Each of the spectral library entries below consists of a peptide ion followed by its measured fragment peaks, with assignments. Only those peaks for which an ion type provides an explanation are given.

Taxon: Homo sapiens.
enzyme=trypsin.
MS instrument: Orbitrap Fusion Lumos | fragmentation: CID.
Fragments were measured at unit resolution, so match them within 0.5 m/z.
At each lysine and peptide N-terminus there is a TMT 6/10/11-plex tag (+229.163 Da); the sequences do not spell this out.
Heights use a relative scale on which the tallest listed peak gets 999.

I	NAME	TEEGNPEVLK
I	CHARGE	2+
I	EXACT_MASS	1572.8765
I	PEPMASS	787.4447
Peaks
[331.12, 74] = b1
[376.17, 418] = y1
[377.01, 19] = y1 iso1
[432.17, 51] = a2
[460.10, 212] = b2
[461.01, 29] = b2 iso1
[489.18, 426] = y2
[490.13, 40] = y2 iso1
[561.15, 87] = a3
[588.32, 438] = y3
[646.18, 158] = b4
[647.13, 34] = b4 iso1
[717.29, 70] = y4
[732.24, 167] = a5
[742.21, 43] = b5-H2O
[743.23, 43] = b5-NH3
[760.17, 900] = b5
[761.25, 321] = b5 iso1
[778.59, 999] = precursor-H2O++
[814.30, 821] = y5
[815.38, 208] = y5 iso1
[857.32, 32] = b6
[928.39, 85] = y6
[929.44, 40] = y6 iso1
[985.33, 437] = y7
[986.28, 459] = b7
[987.27, 123] = b7 iso1
[1085.29, 364] = b8
[1086.34, 117] = b8 iso1
[1114.45, 296] = y8
[1115.47, 66] = y8 iso1
[1198.41, 322] = b9
[1199.49, 102] = b9 iso1
[1225.42, 23] = y9-H2O
[1243.46, 117] = y9
[1244.60, 39] = y9 iso1
Assignment confidence: 99%